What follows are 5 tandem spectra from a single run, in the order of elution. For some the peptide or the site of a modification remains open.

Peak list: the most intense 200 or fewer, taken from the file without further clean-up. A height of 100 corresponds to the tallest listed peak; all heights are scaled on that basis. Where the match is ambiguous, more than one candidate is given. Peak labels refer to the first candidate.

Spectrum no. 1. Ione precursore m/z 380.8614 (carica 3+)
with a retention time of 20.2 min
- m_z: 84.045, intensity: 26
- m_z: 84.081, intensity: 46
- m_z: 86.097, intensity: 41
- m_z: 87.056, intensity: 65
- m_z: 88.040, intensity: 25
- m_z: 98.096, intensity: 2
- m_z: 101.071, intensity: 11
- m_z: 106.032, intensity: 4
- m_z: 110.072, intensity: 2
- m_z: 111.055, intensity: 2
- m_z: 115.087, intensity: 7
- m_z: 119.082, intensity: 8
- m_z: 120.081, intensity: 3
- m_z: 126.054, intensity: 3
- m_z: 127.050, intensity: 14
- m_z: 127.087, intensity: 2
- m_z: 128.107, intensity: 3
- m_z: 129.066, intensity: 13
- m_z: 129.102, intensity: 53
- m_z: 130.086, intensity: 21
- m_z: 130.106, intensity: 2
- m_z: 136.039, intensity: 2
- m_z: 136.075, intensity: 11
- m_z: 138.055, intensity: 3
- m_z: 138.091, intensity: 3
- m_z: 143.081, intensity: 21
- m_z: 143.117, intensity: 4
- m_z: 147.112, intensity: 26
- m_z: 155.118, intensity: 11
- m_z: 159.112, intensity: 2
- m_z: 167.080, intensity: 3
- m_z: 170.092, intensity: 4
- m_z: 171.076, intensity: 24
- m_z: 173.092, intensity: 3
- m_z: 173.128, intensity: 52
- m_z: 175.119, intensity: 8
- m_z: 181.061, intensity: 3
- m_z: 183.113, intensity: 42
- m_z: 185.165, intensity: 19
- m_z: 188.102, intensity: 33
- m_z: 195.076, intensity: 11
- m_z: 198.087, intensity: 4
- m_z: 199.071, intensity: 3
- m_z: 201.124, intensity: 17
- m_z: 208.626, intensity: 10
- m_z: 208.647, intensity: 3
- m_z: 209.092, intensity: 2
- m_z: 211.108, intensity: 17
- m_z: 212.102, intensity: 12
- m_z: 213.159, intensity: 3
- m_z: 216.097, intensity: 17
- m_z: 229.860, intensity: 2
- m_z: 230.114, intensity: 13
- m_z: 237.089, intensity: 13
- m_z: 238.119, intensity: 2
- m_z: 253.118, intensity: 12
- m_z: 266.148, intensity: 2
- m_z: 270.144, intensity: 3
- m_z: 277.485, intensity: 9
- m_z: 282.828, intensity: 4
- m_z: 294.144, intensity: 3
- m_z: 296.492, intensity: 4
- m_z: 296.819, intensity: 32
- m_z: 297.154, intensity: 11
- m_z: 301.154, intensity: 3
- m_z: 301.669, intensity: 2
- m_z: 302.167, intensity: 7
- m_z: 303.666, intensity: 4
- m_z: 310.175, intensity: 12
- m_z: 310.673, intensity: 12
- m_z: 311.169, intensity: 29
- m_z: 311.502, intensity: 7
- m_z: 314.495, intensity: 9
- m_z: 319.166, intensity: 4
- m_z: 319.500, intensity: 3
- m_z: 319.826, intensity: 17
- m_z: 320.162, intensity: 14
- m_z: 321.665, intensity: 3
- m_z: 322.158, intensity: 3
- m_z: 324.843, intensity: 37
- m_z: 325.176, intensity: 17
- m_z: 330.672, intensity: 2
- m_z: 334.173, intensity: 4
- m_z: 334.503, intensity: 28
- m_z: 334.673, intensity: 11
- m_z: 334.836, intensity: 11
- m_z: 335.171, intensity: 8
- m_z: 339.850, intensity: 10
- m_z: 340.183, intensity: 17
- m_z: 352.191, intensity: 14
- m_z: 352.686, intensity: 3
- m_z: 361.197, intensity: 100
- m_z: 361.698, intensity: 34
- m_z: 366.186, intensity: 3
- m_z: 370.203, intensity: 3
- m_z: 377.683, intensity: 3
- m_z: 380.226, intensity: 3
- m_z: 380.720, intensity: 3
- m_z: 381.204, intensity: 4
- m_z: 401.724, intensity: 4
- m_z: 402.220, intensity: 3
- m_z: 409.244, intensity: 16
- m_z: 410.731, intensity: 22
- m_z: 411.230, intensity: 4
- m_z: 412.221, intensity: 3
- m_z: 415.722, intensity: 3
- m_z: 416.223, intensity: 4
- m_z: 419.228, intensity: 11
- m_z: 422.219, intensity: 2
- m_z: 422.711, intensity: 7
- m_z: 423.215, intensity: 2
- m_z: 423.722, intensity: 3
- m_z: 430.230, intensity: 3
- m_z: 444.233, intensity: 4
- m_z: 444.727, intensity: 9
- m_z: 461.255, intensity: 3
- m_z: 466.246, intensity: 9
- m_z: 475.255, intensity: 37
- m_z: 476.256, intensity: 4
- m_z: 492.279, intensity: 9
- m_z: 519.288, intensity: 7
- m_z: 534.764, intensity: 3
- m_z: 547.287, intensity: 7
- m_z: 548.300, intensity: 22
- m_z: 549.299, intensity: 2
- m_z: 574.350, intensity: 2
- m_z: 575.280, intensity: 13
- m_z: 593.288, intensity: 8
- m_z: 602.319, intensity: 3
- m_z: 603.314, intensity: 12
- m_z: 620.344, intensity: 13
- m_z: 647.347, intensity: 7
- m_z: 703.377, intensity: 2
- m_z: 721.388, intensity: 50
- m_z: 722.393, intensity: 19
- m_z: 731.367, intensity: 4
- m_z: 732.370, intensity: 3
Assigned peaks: none
Best hit: unassigned
Precursor neutral mass: 1139.562 Da

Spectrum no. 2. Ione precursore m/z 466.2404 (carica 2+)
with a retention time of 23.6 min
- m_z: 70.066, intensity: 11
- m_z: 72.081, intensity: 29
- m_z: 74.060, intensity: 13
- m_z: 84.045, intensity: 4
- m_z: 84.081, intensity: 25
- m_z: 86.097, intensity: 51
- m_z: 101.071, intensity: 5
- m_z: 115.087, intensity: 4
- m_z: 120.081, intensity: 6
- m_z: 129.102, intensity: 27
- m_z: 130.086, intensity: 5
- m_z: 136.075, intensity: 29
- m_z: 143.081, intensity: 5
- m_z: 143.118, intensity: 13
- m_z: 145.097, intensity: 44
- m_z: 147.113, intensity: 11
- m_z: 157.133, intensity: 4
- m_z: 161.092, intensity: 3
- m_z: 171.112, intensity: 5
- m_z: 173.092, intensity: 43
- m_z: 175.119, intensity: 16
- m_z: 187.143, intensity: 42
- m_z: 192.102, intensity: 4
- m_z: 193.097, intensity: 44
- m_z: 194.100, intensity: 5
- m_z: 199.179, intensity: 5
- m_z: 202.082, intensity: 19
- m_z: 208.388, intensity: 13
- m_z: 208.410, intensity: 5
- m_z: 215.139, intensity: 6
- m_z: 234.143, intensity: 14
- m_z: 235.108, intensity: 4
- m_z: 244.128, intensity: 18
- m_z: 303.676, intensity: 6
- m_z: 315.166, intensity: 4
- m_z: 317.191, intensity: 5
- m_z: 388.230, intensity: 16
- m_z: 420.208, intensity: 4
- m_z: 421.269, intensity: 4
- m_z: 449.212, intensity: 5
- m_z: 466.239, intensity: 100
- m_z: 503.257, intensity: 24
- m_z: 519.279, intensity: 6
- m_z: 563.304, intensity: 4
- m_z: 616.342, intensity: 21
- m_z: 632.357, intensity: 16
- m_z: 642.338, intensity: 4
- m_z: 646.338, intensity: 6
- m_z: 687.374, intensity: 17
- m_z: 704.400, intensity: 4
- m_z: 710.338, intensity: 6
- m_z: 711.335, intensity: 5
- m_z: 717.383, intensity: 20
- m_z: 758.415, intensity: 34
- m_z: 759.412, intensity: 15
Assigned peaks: none
Best hit: no confident match
Precursor neutral mass: 930.466 Da
Some peaks fit a peptide that may have been co-isolated: TAAALDAAAR/2 at m/z 465.75, with 173.092 b2 | 175.119 y1 | 244.128 b3 | 315.166 b4 | 317.191 y3 | 388.230 y4 | 503.257 y5 | 616.342 y6 | 687.374 y7 | 758.415 y8

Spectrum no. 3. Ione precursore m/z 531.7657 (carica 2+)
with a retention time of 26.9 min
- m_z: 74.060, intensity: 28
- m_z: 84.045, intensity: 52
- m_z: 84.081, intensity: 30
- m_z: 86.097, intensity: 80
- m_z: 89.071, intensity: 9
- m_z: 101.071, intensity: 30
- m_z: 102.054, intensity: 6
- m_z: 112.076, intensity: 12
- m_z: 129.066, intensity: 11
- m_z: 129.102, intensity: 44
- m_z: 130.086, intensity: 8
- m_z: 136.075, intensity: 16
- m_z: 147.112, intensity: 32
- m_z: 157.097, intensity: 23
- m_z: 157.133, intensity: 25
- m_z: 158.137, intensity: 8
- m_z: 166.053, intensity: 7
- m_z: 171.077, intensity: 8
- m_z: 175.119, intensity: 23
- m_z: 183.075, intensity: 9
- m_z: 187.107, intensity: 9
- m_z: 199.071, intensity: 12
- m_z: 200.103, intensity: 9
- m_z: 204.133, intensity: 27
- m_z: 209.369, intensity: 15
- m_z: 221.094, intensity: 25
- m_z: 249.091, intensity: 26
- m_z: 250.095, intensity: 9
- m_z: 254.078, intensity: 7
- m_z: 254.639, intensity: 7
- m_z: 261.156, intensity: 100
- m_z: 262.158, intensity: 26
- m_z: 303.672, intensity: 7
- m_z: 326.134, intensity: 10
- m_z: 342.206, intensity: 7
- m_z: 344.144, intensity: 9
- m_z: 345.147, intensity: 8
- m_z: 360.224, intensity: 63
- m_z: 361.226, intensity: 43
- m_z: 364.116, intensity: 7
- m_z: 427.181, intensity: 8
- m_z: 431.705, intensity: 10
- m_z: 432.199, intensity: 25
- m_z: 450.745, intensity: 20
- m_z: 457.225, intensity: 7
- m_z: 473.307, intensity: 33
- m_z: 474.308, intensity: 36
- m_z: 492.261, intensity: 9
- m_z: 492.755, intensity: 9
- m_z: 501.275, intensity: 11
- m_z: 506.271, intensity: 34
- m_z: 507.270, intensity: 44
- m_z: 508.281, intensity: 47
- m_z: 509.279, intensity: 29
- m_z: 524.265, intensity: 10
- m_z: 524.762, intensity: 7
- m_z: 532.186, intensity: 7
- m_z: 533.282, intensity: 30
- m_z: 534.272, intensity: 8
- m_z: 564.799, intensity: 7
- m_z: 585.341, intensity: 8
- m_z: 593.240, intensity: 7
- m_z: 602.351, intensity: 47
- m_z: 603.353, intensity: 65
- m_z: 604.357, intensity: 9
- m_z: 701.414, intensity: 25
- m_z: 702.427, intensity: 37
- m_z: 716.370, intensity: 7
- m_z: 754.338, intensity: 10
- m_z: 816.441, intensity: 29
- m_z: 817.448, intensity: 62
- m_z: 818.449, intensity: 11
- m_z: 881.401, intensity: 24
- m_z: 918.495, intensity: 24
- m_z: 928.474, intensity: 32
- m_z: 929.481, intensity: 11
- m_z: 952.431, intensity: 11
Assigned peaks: 261.156 y3 | 84.045 imm(Q-17) | 129.102 y1-18 | 147.112 y1 | 101.071 a1 | 84.081 imm(K-17) | 204.133 y2 | 262.158 y3 M+1 | 200.103 b2 | 187.107 y2-17 | 183.075 b2-17 | 130.086 y1-17
Best hit: QAFVSPDGGGK (low)
Precursor neutral mass: 1061.517 Da

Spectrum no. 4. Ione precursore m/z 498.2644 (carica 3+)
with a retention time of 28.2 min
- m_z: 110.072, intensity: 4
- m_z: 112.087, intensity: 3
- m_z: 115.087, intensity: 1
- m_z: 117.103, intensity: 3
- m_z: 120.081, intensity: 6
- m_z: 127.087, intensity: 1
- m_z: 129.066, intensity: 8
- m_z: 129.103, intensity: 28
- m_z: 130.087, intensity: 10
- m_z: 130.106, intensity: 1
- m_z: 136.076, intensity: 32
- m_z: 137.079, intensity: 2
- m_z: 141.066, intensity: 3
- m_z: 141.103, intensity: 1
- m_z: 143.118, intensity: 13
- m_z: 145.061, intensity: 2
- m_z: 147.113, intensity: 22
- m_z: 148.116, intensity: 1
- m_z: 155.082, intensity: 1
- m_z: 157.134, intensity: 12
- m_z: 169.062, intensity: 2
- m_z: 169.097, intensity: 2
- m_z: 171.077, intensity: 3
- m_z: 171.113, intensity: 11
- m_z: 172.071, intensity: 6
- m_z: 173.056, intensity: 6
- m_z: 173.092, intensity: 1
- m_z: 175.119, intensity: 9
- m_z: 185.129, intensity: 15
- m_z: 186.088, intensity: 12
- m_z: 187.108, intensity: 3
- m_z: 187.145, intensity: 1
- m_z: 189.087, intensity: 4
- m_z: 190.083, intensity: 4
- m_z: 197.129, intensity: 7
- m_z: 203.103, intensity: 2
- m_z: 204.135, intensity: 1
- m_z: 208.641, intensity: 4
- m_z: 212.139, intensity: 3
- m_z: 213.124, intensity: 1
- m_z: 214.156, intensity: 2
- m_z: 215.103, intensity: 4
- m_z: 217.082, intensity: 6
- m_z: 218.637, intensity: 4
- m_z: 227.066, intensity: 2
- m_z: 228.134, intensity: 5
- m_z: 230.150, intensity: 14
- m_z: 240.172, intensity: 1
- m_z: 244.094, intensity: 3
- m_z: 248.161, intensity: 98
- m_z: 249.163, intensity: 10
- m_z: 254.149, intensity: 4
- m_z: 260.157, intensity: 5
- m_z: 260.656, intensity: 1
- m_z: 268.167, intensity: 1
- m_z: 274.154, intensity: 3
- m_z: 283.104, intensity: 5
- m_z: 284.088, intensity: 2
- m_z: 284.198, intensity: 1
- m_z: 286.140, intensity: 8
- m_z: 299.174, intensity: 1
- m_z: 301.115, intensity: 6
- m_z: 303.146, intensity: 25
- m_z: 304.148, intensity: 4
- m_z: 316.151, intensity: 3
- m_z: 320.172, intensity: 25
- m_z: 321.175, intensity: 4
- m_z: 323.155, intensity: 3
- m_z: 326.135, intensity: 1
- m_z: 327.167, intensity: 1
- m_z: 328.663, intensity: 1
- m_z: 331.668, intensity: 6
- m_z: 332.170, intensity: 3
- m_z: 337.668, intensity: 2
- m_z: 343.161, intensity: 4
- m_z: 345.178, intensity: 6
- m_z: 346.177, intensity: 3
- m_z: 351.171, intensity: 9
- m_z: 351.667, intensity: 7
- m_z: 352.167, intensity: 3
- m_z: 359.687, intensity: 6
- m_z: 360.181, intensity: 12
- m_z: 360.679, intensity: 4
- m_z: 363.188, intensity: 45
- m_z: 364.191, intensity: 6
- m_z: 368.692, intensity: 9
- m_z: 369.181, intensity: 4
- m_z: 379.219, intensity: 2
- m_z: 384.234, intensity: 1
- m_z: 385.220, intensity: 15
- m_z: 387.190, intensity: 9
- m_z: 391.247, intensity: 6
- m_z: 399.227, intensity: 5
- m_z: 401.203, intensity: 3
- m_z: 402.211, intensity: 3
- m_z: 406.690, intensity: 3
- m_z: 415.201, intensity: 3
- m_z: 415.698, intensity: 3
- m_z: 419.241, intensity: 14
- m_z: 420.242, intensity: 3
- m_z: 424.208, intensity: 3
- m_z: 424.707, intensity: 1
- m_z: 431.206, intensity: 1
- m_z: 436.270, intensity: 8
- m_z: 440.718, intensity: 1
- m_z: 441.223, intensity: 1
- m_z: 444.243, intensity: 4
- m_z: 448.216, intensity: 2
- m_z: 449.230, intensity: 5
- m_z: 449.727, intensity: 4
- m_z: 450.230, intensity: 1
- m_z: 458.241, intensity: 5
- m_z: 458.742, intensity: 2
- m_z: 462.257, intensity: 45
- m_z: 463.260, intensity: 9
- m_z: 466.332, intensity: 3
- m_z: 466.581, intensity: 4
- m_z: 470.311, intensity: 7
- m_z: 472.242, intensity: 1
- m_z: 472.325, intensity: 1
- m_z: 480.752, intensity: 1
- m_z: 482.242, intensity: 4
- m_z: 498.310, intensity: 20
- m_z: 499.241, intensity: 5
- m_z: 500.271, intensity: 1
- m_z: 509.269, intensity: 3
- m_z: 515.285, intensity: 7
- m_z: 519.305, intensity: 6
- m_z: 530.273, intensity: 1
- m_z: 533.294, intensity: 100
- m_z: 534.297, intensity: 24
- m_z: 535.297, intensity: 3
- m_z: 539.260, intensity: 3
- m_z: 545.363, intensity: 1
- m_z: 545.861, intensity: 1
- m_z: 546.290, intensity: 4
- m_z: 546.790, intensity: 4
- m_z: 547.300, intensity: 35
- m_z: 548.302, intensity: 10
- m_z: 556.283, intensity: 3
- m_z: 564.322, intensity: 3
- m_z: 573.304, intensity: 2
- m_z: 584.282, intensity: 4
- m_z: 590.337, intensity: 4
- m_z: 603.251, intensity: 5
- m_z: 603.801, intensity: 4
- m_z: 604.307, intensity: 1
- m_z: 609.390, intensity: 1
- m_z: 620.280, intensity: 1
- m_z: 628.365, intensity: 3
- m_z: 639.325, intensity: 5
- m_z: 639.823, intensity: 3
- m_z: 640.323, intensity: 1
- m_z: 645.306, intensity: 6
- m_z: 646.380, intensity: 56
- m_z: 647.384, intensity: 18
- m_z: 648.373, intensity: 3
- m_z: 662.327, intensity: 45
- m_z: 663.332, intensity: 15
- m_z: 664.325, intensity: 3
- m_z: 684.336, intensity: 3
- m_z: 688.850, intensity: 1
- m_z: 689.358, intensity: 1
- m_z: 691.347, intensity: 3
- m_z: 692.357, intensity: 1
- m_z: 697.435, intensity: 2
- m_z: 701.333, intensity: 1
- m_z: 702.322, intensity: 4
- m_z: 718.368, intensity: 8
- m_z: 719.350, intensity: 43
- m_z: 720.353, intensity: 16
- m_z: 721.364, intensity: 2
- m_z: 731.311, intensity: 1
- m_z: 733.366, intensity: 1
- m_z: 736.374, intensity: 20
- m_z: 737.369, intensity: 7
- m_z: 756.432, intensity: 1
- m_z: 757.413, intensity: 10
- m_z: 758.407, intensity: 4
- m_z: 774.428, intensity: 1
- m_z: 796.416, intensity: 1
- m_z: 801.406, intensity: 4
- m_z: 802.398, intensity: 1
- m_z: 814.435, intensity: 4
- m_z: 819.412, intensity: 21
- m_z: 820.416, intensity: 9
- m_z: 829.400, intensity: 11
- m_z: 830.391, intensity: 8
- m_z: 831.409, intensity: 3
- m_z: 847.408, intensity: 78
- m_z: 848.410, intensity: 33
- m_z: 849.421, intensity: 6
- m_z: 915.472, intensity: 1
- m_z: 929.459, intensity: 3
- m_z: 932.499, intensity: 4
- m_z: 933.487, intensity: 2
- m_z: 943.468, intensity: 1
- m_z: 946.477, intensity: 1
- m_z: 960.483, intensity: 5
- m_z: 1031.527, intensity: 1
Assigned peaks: none
Best hit: no peptide assigned
Precursor neutral mass: 1491.771 Da

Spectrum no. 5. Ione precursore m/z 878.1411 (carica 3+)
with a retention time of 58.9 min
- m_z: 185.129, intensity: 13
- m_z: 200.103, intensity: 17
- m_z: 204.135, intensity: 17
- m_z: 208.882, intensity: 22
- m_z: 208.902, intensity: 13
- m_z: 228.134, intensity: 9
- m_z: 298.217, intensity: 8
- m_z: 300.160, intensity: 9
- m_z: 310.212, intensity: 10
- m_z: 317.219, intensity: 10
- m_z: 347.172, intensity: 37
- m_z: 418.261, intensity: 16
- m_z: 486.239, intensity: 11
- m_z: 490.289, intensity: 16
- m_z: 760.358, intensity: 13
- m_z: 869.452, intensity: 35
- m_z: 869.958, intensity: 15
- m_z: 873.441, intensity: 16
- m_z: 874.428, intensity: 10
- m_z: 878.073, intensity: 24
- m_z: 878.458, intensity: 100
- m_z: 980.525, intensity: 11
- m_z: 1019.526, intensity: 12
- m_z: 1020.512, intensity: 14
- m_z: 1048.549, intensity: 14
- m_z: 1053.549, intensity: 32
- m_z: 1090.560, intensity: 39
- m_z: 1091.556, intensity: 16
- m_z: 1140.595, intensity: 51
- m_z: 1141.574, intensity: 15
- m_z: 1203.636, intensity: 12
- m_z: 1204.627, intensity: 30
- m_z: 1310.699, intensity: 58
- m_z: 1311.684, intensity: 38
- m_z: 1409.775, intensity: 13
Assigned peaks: none
Best hit: no reliable match
Precursor neutral mass: 2631.401 Da

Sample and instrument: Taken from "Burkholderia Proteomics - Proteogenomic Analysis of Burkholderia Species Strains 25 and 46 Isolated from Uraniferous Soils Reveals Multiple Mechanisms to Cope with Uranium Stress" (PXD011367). Source species: Burkholderia sp. H5.7(2011). Proteins were proteolysed with trypsin. Instrument used: Q Exactive.